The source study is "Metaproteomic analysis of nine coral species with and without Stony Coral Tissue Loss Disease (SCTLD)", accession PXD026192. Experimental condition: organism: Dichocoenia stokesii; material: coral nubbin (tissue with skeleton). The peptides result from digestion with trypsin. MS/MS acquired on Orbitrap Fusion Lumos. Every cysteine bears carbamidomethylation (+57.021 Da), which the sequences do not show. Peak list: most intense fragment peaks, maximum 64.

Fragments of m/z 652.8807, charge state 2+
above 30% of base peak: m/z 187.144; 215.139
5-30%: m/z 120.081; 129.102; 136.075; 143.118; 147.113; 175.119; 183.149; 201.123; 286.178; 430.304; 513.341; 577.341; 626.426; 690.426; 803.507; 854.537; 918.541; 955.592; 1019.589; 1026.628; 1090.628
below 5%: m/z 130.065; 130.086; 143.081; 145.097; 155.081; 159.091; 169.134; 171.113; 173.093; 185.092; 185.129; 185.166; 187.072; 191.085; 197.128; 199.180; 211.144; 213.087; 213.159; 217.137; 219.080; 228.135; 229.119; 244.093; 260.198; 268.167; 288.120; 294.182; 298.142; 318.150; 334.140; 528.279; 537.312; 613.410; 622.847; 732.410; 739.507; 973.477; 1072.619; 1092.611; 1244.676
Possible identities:
1) TLATDILM[Oxidation]GLLK, 0.95
PTMs: oxidation on M8 | Precursor mass error: +3.6 ppm | Bond coverage: 9 of 11 | Observed mass: 1303.747 Da
Ion assignments:
129.102: y1-H2O
130.086: y1-NH3
143.118: internal-GL-CO
145.097: internal-AT-CO
147.113: y1
155.081: internal-AT-H2O
171.113: internal-GL
173.093: internal-AT
185.129: internal-LA
187.144: a2
197.128: b2-H2O
201.123: internal-DI-CO
215.139: b2
229.119: internal-DI
260.198: y2
268.167: b3-H2O
286.178: b3
288.120: internal-ATD
318.150: internal-LM[Oxidation]G
430.304: y4
513.341: y5-CH4SO
537.312: y10-NH3^2
577.341: y5
626.426: y6-CH4SO
690.426: y6
739.507: y7-CH4SO
803.507: y7
854.537: y8-CH4SO
918.541: y8
955.592: y9-CH4SO
1019.589: y9
1026.628: y10-CH4SO
1072.619: y10-H2O
1090.628: y10